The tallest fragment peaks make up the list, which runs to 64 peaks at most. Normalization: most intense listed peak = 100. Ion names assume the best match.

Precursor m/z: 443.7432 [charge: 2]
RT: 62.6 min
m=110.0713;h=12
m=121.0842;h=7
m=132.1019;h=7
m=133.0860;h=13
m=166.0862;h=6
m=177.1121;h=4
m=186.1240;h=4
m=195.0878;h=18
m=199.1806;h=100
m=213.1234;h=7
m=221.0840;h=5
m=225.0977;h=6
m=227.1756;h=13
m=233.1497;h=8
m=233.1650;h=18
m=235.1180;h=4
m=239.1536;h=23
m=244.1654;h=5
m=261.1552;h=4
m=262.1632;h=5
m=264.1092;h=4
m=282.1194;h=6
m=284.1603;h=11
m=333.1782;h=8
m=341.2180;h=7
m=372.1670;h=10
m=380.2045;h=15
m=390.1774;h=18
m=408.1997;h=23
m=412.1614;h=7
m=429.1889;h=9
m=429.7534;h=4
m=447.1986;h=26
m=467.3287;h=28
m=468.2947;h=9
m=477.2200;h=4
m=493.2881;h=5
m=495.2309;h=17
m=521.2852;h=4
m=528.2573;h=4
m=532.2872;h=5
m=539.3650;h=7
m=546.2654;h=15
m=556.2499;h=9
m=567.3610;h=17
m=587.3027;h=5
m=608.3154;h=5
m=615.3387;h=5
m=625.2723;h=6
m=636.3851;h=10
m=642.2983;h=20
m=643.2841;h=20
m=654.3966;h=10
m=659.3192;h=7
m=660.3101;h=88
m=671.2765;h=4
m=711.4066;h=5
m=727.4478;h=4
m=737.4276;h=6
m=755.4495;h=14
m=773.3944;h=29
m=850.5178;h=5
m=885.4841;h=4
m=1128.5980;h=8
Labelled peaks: 166.0862 -> y(1)+; 390.1774 -> y(3)+; 447.1986 -> y(4)+; 546.2654 -> y(5)+; 660.3101 -> y(6)+; 773.3944 -> y(7)+; 227.1756 -> b(2)+; 341.2180 -> b(3)+; 372.1670 -> y(3)-H2O+; 429.1889 -> y(4)-H2O+; 528.2573 -> y(5)-H2O+; 642.2983 -> y(6)-H2O+; 643.2841 -> y(6)-NH3+; 199.1806 -> a(2)+; 195.0878 -> internal GH; 225.0977 -> internal HS; 264.1092 -> internal GHS-H2O; 282.1194 -> internal GHS; 408.1997 -> internal NVGH; 110.0713 -> immonium H
Leading candidate: IINVGHSF [0.99]
Chemical formula: C41H63N11O11 | Calculated mass: 885.4709 Da | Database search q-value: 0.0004 | From protein: Carbonic anhydrase 1 (CA1, P00915) | Protein positions: 60-67 | Species: Homo sapiens | Neutral mass: 885.472 Da | Order not shown by the fragments: H6-S7

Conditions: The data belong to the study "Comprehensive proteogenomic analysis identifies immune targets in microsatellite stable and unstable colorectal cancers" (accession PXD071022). In terms of species, the sample is from Homo sapiens. The sample: material: primary tumor tissue (colon); clinical group: colorectal adenocarcinoma; extract: HLA class I peptides (W6/32 immunoprecipitation). No digest: the peptides were measured without adding a protease. Data were collected on Orbitrap Ascend.